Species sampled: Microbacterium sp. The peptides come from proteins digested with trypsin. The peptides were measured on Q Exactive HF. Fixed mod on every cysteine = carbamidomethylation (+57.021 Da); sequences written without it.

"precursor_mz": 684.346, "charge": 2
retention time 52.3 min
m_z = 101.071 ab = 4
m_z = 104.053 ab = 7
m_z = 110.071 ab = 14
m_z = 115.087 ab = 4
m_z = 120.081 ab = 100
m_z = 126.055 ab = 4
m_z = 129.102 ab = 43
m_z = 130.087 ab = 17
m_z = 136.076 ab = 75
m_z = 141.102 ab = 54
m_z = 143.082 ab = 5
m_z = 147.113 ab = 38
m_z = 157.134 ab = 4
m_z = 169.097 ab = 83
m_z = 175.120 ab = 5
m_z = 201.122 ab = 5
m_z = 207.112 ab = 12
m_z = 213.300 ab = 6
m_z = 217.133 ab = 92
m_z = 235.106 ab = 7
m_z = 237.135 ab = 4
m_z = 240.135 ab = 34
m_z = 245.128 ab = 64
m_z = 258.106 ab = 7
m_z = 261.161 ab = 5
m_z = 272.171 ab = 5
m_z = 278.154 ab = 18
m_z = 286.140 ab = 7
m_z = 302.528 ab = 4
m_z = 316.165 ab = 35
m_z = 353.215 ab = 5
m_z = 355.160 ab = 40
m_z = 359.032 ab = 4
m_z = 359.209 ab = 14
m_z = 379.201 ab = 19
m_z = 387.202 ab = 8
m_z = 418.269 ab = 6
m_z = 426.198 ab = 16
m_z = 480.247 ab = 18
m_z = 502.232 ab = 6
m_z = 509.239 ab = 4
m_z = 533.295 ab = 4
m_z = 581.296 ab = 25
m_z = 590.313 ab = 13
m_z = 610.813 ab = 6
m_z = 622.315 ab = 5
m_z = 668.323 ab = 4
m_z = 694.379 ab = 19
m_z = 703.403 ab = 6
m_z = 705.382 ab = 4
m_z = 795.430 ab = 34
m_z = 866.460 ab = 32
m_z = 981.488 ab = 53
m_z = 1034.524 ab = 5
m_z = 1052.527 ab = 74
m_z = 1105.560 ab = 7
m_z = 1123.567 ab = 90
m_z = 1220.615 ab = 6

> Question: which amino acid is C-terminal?
Lysine, K.

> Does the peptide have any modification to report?
No modification to report.

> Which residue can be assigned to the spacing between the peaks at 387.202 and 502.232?
Gap: 115.030 | Match: aspartate (D) | Residue mass: 115.027

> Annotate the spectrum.
104.053 imm M; 115.087 int(AA-CO); 120.081 imm F; 129.102 y1-H2O; 130.087 y1-NH3; 141.102 int(PA-CO); 143.082 int(AA); 147.113 y1; 169.097 int(PA); 217.133 a2; 240.135 int(PAA); 245.128 b2; 258.106 int(AAD); 278.154 y2; 316.165 b3; 355.160 int(PAAD); 359.209 a4; 379.201 y3; 387.202 b4; 426.198 int(PAADA); 480.247 y4; 502.232 b5; 581.296 y5; 610.813 y12 2+; 694.379 y6; 795.430 y7; 866.460 y8; 981.488 y9; 1034.524 y10-H2O; 1052.527 y10; 1105.560 y11-H2O; 1123.567 y11; 1220.615 y12

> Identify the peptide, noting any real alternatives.
FPAADATLTTTMK
Estimated probability: 99%
Not ruled out: none found